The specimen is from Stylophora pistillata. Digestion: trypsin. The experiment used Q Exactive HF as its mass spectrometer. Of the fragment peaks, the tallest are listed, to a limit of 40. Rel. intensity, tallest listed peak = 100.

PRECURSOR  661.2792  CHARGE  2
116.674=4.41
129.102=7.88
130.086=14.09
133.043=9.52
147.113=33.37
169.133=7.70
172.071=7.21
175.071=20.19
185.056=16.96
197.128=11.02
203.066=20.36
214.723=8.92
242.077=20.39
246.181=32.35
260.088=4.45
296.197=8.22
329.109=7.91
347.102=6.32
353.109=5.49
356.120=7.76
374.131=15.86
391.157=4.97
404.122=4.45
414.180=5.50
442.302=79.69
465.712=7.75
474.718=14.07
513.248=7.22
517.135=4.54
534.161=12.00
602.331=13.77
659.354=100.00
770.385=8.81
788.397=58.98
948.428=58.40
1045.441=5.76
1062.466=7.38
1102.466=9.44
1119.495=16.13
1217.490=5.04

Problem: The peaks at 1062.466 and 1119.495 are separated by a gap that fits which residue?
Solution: The spacing comes out at 57.029. That corresponds to glycine (G), residue mass 57.021.

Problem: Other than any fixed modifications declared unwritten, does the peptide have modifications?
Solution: Yes. The peptide carries the following: carbamidomethylation on C5 and carbamidomethylation on C8.

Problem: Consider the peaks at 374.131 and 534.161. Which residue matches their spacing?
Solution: The two peaks differ by 160.030; this matches cysteine (C) with carbamidomethylation, residue mass 160.031.

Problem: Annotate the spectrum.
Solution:
y1 147.113
y2 246.181
y4 442.302
y5 602.331
y6 659.354
y7 788.397
y8 948.428
y8 2+ 474.718
y9 1062.466
y10 1119.495
b2 203.066
b3 260.088
b4 374.131
b5 534.161
y1-H2O 129.102
y1-NH3 130.086
y7-H2O 770.385
y8-H2O 2+ 465.712
y9-NH3 1045.441
y10-NH3 1102.466
b2-H2O 185.056
b3-H2O 242.077
b4-H2O 356.120
b5-NH3 517.135
a2 175.071
internal PV-CO 169.133
internal GN 172.071
internal PV 197.128
internal PVV 296.197
internal C(cam)EG 347.102
internal NC(cam)E 404.122
internal GC(cam)PV 414.180
imm(C(cam)) 133.043

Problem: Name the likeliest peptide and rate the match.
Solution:
- DSGNC(cam)EGC(cam)PVVK: 0.99

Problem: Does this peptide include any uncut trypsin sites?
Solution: No missed sites.

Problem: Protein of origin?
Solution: Uncharacterized protein (M1GFJ4), residues 103 to 114; it is shared, with other genes numbering 1.